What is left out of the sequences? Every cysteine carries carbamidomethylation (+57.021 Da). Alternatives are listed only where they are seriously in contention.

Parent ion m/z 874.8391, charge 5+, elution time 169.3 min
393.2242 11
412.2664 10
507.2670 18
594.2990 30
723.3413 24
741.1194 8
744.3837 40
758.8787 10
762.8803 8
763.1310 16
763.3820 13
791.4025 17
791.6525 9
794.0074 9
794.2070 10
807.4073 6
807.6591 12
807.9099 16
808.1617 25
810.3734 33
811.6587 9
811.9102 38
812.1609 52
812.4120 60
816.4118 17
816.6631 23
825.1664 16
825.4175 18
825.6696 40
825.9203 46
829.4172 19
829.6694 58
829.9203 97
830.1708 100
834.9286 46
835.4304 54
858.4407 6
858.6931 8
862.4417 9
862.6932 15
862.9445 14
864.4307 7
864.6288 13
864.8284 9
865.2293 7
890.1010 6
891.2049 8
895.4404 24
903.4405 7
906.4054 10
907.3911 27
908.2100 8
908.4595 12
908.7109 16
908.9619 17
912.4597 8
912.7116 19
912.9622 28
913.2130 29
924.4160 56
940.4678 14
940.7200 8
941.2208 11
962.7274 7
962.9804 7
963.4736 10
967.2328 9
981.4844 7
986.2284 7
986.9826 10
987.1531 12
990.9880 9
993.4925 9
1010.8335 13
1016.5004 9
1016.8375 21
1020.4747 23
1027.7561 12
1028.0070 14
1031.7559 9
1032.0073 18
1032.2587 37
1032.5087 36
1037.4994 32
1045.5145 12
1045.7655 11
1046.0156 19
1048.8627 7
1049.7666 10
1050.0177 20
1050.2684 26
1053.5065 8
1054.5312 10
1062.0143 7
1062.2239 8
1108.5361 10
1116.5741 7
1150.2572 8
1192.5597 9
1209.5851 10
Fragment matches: y3 (393.2242); y4 (507.2670); y5 (594.2990); y6 (723.3413); y7 (810.3734); y8 (924.4160); y9 (1037.4994); y10 (1108.5361); y11 (1209.5851); b4 (412.2664); b15^2 (834.9286); b20^3 (744.3837); b28^3 (1016.8375); b29^3 (1054.5312); y8-18 (906.4054); y8-17 (907.3911); y9-17 (1020.4747); y11-17 (1192.5597); y20-17^2 (1062.0143); b15-18^2 (825.9203); b15^2 isotope (835.4304)
ID: RAALPSHVVTM(+15.99)LDNFPTNLHPM(+31.99)SQLSAAITALNSESNFAR 0.30
Measured neutral mass: 4369.159 Da

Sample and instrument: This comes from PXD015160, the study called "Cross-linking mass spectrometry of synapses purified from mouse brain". Sample origin: Mus musculus. Synaptosomes cross-linked with 1 mM DSSO, urea denaturation, DTT/iodoacetamide, Lys-C and trypsin digestion, C18 desalting, SCX fractionation; C18 reversed-phase LC, Orbitrap Fusion CID-MS2-MS3-ETD-MS2. Sample details: material: hippocampal synaptosomes; treatment: DSSO cross-linking. Proteolytic enzyme: trypsin. Instrument and fragmentation method: LTQ Orbitrap, CID.